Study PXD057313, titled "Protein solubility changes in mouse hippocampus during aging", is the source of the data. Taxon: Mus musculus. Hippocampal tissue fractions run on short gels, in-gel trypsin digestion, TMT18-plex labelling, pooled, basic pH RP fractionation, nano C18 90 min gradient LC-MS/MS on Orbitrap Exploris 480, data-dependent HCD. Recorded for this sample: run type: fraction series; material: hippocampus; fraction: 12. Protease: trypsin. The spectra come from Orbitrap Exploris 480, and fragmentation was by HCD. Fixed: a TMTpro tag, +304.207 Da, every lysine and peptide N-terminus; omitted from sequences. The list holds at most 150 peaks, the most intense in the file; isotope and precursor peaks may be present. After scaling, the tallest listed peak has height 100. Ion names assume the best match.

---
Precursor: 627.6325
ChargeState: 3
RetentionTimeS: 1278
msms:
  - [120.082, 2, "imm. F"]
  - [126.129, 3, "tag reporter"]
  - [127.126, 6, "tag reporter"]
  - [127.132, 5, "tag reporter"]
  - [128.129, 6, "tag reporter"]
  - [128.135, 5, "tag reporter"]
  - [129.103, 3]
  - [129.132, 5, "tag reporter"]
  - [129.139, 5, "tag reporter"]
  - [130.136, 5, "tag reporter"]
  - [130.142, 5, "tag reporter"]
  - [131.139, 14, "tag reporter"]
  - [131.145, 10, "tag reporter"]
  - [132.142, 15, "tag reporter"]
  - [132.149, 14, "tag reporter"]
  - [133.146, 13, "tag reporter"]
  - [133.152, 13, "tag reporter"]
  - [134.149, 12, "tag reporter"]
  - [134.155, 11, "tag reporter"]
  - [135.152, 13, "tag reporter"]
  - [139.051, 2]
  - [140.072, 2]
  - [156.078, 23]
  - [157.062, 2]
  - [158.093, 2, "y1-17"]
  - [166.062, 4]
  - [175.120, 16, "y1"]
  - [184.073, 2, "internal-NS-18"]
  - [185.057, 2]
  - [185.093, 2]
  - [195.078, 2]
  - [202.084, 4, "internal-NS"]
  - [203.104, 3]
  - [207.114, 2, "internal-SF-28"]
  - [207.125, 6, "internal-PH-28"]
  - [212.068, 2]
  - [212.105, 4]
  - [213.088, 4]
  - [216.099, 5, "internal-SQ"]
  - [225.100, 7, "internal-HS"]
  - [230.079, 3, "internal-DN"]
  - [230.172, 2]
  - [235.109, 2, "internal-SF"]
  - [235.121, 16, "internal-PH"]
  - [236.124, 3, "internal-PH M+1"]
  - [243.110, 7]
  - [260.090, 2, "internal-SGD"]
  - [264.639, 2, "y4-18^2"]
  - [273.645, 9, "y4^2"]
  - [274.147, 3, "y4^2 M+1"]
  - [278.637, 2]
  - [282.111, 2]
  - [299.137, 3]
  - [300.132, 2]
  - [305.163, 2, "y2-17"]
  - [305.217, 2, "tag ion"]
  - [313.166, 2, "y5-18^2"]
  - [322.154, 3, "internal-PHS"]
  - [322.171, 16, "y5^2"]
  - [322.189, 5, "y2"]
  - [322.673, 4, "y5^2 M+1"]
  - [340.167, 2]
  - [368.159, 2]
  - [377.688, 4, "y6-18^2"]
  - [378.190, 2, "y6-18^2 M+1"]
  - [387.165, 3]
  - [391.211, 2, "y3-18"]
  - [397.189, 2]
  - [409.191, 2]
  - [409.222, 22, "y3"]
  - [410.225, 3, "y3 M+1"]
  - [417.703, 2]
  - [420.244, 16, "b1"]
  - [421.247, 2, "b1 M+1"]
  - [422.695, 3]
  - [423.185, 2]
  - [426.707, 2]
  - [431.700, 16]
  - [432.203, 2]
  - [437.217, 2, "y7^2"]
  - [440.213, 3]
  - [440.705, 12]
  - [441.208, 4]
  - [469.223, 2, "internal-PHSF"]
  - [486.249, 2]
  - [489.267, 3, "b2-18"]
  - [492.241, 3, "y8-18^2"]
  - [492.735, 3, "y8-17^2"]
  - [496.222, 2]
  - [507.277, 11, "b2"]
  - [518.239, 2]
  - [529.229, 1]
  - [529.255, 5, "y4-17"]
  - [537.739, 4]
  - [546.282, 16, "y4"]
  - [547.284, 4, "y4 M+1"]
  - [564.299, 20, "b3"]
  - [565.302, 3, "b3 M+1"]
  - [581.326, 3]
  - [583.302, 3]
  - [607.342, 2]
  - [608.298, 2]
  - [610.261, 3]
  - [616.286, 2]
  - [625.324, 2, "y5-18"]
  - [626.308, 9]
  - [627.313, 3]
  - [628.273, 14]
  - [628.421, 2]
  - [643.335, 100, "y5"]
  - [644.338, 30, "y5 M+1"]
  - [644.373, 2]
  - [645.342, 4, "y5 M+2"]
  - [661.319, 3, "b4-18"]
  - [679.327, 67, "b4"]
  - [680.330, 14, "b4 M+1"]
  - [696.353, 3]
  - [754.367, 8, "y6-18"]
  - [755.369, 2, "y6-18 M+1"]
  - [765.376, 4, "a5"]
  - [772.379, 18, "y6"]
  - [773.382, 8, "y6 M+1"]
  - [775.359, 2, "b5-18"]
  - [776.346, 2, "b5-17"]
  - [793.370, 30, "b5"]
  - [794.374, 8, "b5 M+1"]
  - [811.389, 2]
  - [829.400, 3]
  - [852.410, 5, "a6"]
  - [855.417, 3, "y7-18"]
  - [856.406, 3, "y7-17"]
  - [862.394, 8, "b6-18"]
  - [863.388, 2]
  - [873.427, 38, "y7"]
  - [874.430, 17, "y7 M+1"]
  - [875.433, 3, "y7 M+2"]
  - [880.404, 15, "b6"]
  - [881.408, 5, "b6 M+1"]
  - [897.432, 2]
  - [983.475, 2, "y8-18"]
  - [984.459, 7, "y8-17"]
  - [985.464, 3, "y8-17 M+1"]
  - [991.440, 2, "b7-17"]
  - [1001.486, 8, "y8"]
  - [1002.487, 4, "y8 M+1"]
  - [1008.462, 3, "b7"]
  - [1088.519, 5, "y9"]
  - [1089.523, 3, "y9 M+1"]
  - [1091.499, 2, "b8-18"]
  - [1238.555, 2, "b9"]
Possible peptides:
1. DSGDNSQTEPHSFR - 0.99
Error: +7.2 ppm | Share of listed intensity explained: 81% | Backbone bonds with an ion: 13 of 13 | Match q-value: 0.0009 | Protein match: High affinity cAMP-specific and IBMX-insensitive 3',5'-cyclic phosphodiesterase 8B (Pde8b, E9Q4S1) | Position in protein: 376-389 | Residues whose order the peaks leave open: none